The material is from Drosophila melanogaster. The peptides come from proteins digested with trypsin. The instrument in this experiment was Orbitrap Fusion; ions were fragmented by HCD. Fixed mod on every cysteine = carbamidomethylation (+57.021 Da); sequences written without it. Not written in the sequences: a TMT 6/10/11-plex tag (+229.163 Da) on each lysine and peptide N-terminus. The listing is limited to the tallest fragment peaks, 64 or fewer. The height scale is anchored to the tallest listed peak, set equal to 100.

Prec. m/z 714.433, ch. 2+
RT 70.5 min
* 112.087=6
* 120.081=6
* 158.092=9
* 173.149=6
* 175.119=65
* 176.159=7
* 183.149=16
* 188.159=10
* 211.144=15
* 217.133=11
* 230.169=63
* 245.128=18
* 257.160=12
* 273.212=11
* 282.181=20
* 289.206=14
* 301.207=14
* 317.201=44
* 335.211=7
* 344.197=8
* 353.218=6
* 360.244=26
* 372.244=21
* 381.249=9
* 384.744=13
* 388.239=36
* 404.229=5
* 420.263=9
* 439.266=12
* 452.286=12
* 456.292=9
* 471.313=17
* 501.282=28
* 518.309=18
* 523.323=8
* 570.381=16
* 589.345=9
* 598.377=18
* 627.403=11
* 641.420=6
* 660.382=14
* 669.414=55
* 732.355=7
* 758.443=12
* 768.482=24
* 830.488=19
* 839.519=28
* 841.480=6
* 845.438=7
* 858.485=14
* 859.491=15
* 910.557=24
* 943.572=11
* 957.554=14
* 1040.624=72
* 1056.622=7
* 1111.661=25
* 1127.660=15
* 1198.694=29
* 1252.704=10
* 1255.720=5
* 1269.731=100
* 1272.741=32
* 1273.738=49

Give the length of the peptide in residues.
12 residues in total.

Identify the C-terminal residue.
The residue is arginine (R).

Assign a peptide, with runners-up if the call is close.
1. SAPLAVAAPFVR 99%

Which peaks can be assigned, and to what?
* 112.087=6 [Imm-R-NH3]
* 120.081=6 [Imm-F]
* 158.092=9 [y_1-NH3]
* 173.149=6 [?]
* 175.119=65 [y_1]
* 176.159=7 [?]
* 183.149=16 [int(PL-CO)]
* 188.159=10 [?]
* 211.144=15 [int(PL)]
* 217.133=11 [int(PF-CO)]
* 230.169=63 [cleaved tag]
* 245.128=18 [int(PF)]
* 257.160=12 [y_2-NH3]
* 273.212=11 [?]
* 282.181=20 [int(APL)]
* 289.206=14 [a_1]
* 301.207=14 [?]
* 317.201=44 [b_1]
* 335.211=7 [?]
* 344.197=8 [int(PFV)]
* 353.218=6 [int(APLA)]
* 360.244=26 [a_2]
* 372.244=21 [?]
* 381.249=9 [int(PLAV)]
* 384.744=13 [?]
* 388.239=36 [b_2]
* 404.229=5 [y_3-NH3]
* 420.263=9 [?]
* 439.266=12 [?]
* 452.286=12 [int(PLAVA)]
* 456.292=9 [?]
* 471.313=17 [?]
* 501.282=28 [y_4-NH3]
* 518.309=18 [y_4]
* 523.323=8 [int(PLAVAA)]
* 570.381=16 [a_4]
* 589.345=9 [y_5]
* 598.377=18 [b_4]
* 627.403=11 [?]
* 641.420=6 [a_5]
* 660.382=14 [y_6]
* 669.414=55 [b_5]
* 732.355=7 [?]
* 758.443=12 [?]
* 768.482=24 [b_6]
* 830.488=19 [y_8]
* 839.519=28 [b_7]
* 841.480=6 [?]
* 845.438=7 [?]
* 858.485=14 [?]
* 859.491=15 [?]
* 910.557=24 [b_8]
* 943.572=11 [y_9]
* 957.554=14 [?]
* 1040.624=72 [y_10]
* 1056.622=7 [?]
* 1111.661=25 [y_11]
* 1127.660=15 [?]
* 1198.694=29 [?]
* 1252.704=10 [?]
* 1255.720=5 [?]
* 1269.731=100 [?]
* 1272.741=32 [?]
* 1273.738=49 [?]

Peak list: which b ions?
b1, b2, b4, b5, b6, b7 and b8.

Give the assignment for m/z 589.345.
The ion observed at m/z 589.345 is y_5. It represents the last 5 residues (APFVR), charge 1+.

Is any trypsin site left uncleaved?
There are none.